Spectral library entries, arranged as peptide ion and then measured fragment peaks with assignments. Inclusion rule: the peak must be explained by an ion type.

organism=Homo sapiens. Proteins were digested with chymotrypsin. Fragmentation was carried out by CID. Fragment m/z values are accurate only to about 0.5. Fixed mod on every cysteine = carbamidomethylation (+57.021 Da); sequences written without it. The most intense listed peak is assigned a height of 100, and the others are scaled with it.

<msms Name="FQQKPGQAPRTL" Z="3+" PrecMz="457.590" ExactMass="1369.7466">
<m_z>259.17 276.20 404.30 420.24 443.22 451.94 484.50 486.30 487.31 540.42 548.38 557.33 558.30 612.52 839.49 840.48</m_z>
<y>18 42 5 9 6 12 22 28 6 32 100 10 3 18 15 6</y>
<ion>"b_2-NH3" "b_2" "b_3" "y_8++" "b_8++" "prec-H2O+++" "y_9++" "y_4" "y_4 M+1" "y_5-NH3" "y_10++" "y_5" "y_5 M+1" "y_11++" "y_8" "y_8 M+1"</ion>
</msms>
Confidence: 99%

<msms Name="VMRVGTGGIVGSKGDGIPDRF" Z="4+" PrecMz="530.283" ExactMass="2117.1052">
<m_z>213.19 267.76 322.19 387.19 436.38 485.70 546.28 575.02 624.49 704.51 736.61 793.18 871.54</m_z>
<y>27 78 25 26 33 46 12 61 87 46 100 62 18</y>
<ion>"b_2-H2O" "y_4++" "y_2" "b_3" "b_9++" "b_10++" "y_10++" "y_11++" "y_12++" "y_6" "b_16++" "b_17++" "b_9"</ion>
</msms>
Confidence: 99%